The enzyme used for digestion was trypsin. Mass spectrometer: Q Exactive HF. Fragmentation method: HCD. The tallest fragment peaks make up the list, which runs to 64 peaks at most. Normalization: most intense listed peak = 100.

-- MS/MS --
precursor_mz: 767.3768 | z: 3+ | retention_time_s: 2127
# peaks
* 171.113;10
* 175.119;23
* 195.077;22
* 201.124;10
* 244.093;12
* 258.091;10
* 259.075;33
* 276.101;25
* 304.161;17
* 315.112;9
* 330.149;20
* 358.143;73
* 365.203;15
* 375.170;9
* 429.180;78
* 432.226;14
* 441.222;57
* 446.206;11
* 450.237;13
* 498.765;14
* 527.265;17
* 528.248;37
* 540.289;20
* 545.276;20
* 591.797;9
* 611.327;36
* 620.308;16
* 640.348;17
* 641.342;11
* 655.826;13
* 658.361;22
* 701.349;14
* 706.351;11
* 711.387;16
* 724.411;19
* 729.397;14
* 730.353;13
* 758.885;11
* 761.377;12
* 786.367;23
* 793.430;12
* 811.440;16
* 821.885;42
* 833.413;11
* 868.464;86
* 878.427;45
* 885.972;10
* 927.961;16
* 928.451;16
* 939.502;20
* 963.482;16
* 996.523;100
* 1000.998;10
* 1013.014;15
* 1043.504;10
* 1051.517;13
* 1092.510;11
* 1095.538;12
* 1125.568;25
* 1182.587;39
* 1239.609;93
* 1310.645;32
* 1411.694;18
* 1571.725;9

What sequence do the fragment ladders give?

The precursor at m/z 767.3768, charge 3+, has a neutral mass of 2299.109 Da.

y series read C-terminus first; origin at water plus a proton (19.018):
y1 175.119: +156.101 = R
y2 304.161: +129.042 = E
y3 441.222: +137.061 = H
y4 540.289: +99.067 = V
y5 611.327: +71.038 = A
y6 724.411: +113.084 = L/I
y7 811.440: +87.029 = S
y8 868.464: +57.024 = G
y9 939.502: +71.038 = A
y10 996.523: +57.021 = G
y11 1125.568: +129.045 = E
y12 1182.587: +57.019 = G
y13 1239.609: +57.022 = G
y14 1310.645: +71.036 = A
y15 1411.694: +101.049 = T
y16 1571.725: +160.031 = C(+57.02)
Gap from the last y ion to MH+: 728.39 = unidentified residues

Series: b; read from: N-terminus; start: a proton (1.007):
b2 276.101: +275.094 = a mass that would fit M(+15.99) + Q
b3 375.170: +99.069 = V
b4 446.206: +71.036 = A
b5 545.276: +99.070 = V
b6 658.361: +113.085 = L/I
b7 729.397: +71.036 = A

So far the sequence reads [275.094 Da]VAVLAC(cam)TAGGEGAGSLAVHER, with masses in place of the unread parts. L = Leu or Ile.

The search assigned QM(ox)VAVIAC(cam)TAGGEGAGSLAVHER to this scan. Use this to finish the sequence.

QM(ox) accounts for the 275.094 gap (calc. 275.094).
Its calculated mass is 2299.105 Da, and the precursor gives 2299.109.

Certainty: 0.99
Peak identities: 171.113 is int(VA), 175.119 is y1, 201.124 is int(SL), 244.093 is int(GGE), 258.091 is b2-H2O, 259.075 is b2-NH3, 276.101 is b2, 304.161 is y2, 358.143 is b3-NH3, 375.170 is b3, 429.180 is b4-NH3, 441.222 is y3, 446.206 is b4, 498.765 is y10 2+, 527.265 is b5-H2O, 528.248 is b5-NH3, 540.289 is y4, 545.276 is b5, 591.797 is y12 2+, 611.327 is y5, 620.308 is y13 2+, 640.348 is b6-H2O, 655.826 is y14 2+, 658.361 is b6, 706.351 is y15 2+, 711.387 is b7-H2O, 724.411 is y6, 729.397 is b7, 761.377 is parent-H2O 3+, 786.367 is y16 2+, 793.430 is y7-H2O, 811.440 is y7, 821.885 is y17 2+, 868.464 is y8, 878.427 is y18 2+, 927.961 is y19 2+, 939.502 is y9, 963.482 is y20 2+, 996.523 is y10, 1013.014 is y21 2+, 1043.504 is b10-H2O, 1125.568 is y11, 1182.587 is y12, 1239.609 is y13, 1310.645 is y14, 1411.694 is y15, 1571.725 is y16